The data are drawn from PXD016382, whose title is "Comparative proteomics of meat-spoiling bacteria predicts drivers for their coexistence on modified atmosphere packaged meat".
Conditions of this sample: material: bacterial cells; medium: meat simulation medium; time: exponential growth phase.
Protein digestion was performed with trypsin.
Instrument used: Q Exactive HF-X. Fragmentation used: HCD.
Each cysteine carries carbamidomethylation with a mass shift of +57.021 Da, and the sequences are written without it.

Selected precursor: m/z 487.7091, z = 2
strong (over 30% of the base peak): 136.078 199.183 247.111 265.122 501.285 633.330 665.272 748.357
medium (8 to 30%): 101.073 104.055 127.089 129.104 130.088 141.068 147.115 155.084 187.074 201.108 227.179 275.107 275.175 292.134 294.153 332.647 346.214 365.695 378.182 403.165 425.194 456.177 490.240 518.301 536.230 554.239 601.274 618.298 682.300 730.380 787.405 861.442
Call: EYQEMM(ox)K (98%)
Mods: oxidation on M6 | Chemical formula: C40H63N9O15S2 | Precursor mass error: +15.5 ppm | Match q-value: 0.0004 | Species: Carnobacterium maltaromaticum | Observed mass: 973.404 Da | Order taken from the database: E1-Y2
Fragment matches: y1 +K at 147.12; y2 +M(ox) at 294.15; y3 +M at 425.19; y4 +E at 554.24; y5 +Q at 682.30; y1-H2O at 129.10; y1-NH3 at 130.09; y4-CH4SO at 490.24; y4-H2O at 536.23; y5-CH4SO at 618.30; y5-NH3 at 665.27; y5-H2O 2+ at 332.65; b2-H2O at 275.11; b3-H2O at 403.17; a2 at 265.12; immonium Q at 101.07; immonium M at 104.06; immonium Y at 136.08